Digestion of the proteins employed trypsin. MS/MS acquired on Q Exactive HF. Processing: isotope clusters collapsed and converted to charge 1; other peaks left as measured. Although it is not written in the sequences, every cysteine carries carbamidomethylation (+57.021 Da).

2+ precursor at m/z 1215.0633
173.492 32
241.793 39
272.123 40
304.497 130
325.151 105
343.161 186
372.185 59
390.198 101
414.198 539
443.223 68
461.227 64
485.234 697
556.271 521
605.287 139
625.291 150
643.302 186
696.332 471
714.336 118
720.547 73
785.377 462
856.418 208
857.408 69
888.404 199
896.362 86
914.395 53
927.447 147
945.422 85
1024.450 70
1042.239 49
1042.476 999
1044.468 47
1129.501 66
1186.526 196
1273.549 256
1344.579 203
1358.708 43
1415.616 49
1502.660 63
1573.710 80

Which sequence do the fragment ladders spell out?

The precursor, m/z 1215.0633 with charge state 2+, has neutral mass 2428.112 Da.

y series, read from the C-terminus, starting from water plus a proton (19.018):
y 390.198: +371.180 = a gap (residues unknown)
y 461.227: +71.029 = A
y 605.287: +144.060 = a gap that could be G + S
y 888.404: +283.117 = a gap that could be P + W
y 945.422: +57.018 = G
y 1042.476: +97.054 = P
y 1129.501: +87.025 = S
y 1186.526: +57.025 = G
y 1273.549: +87.023 = S
y 1344.579: +71.030 = A
y 1415.616: +71.037 = A
y 1502.660: +87.044 = S
y 1573.710: +71.050 = A
Difference between MH+ and the last y ion: 855.41 = a gap (residues unknown)

b series read N-terminus first; origin at a proton (1.007):
b 272.123: +271.116 = a gap that could be D + R
b 343.161: +71.038 = A
b 414.198: +71.037 = A
b 485.234: +71.036 = A
b 556.271: +71.037 = A
b 643.302: +87.031 = S
b 714.336: +71.034 = A
b 785.377: +71.041 = A
b 856.418: +71.041 = A
b 927.447: +71.029 = A

Putting the steps together: (271.116 Da)AAAASAAAASAASGSPG(283.117 Da)(144.060 Da)A(371.180 Da). This is not a full sequence.

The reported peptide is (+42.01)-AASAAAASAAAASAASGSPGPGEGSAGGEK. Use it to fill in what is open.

271.116 Da is (+42.01)-AAS, whose residues add up to 271.117.
283.117 Da is PGE, whose residues add up to 283.117.
144.060 Da is GS, whose residues add up to 144.053.
371.180 Da is GGEK, whose residues add up to 371.180.
Calculated mass 2428.110 Da; observed 2428.112 Da.

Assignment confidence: 0.99
Labelled peaks: 1042.476 [y12], 485.234 [b6], 414.198 [b5], 556.271 [b7], 696.332 [b9-H2O], 785.377 [b10], 1273.549 [y15], 856.418 [b11], 1344.579 [y16], 888.404 [y10], 1186.526 [y14], 643.302 [b8], 343.161 [b4], 625.291 [b8-H2O], 927.447 [b12], 605.287 [y7], 714.336 [b9], 325.151 [b4-H2O], 390.198 [y4], 945.422 [y11], 1573.710 [y19], 1024.450 [y12-H2O], 443.223 [y5-H2O], 1129.501 [y13], 461.227 [y5], 1502.660 [y18], 372.185 [y4-H2O], 1415.616 [y17], 272.123 [b3]